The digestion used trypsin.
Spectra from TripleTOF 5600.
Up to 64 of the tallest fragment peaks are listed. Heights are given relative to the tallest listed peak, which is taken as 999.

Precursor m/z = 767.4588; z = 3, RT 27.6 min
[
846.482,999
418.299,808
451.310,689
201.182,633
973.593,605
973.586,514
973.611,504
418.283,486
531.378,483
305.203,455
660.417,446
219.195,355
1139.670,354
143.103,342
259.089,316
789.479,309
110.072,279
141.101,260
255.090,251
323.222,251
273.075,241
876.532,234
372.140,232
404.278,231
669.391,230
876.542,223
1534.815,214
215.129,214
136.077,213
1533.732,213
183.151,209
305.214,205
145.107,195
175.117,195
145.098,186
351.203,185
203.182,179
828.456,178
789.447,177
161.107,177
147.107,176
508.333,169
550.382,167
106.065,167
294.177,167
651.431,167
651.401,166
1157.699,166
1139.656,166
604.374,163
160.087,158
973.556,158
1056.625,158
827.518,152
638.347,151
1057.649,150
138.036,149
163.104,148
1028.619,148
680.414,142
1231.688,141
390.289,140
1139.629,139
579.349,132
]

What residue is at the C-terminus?
It is lysine (K).

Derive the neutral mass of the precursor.
Using (m/z − 1.00728) × 3, the mass is 2299.355 Da.

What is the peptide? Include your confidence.
1. [iTRAQ8plex]-IIEEGPITVAPPQTVK[iTRAQ8plex] 99%

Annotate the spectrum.
418.30 b1, 451.31 y1, 531.38 b2, 550.38 y2, 579.35 int. PITVAP, 651.43 y3, 660.42 b3, 789.48 b4, 828.46 b5-H2O, 846.48 b5, 876.54 y5, 973.59 y6, 1028.62 a7, 1056.63 b7, 1139.66 b8-H2O